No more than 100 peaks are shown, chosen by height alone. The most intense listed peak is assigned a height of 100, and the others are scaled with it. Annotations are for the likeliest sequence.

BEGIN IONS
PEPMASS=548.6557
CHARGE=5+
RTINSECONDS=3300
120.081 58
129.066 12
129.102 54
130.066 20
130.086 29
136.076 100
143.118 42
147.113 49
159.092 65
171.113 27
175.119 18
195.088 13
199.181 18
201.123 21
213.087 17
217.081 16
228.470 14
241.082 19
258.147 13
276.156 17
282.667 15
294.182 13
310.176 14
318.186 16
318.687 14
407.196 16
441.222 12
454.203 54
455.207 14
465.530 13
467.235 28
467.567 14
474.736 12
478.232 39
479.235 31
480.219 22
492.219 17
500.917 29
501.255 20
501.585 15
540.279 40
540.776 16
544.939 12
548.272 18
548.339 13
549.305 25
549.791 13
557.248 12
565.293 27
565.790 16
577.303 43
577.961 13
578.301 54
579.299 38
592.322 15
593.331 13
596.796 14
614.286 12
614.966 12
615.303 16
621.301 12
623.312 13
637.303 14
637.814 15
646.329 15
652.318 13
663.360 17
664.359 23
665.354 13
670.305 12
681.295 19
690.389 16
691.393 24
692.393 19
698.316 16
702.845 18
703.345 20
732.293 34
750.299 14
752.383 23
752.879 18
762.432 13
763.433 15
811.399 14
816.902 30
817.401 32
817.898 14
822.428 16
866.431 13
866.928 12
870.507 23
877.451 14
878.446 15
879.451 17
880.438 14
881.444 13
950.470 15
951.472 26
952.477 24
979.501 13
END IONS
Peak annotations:
- Imm-Y, 136.076
- y(1)-H2O+, 129.102
- b(4)-H2O+, 454.203
- y(1)+, 147.113
- b(6)-H2O+, 732.293
- y(12)++ isotope, 817.401
- y(12)++, 816.902
- y(1)-NH3+, 130.086
- y(11)++, 752.383
- y(10)++ isotope, 703.345
- b(2)-H2O+, 241.082
- y(5)-NH3+, 681.295
- y(11)++ isotope, 752.879
- y(10)++, 702.845
- int. GRYD, 492.219
- y(5)+, 698.316
- y(12)++ 2nd isotope, 817.898
- y(6)+, 811.399
- b(4)-H2O+ isotope, 455.207
- y(2)+, 310.176
- b(6)+, 750.299
- y(13)+++, 577.961
- y(13)++, 866.431
- y(7)++, 474.736
- y(3)+, 441.222
- y(13)++ isotope, 866.928
- y(12)+++, 544.939
Call: EEGRYDEEVEVYRHHLEQMYK
Match probability: 0.99
Next best: none found
Precursor error: +1.0 ppm | Share of listed intensity explained: 31% | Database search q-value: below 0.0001 | Protein match: Transmembrane protein 201 (TMEM201, Q5SNT2) | Residues: 142-162 | Organism: Homo sapiens | Measured neutral mass: 2738.242 Da | Order not fixed by the main ion series: E1-D6, Y12-H14, E17-Q18
Probably mixed in: GLGHQVATDALVAMEK (3+, m/z 547.28): b(2)+ 171.113, y(2)+ 276.156, y(3)+ 407.196, y(4)+ 478.232, y(5)+ 577.303, b(6)+ 592.322, b(7)+ 663.360, y(6)+ 690.389, b(10)+ 950.470

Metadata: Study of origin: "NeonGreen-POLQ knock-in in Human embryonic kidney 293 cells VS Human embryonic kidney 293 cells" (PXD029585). The sample under study is from Homo sapiens. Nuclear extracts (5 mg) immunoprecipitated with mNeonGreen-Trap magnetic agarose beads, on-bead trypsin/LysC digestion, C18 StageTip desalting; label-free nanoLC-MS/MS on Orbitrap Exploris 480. Conditions of this sample: strain: HEK-293T; material: nuclear extract; extract: mNeonGreen-Trap immunoprecipitation. Digestion was done with trypsin. Measured on Orbitrap Exploris 480 (HCD).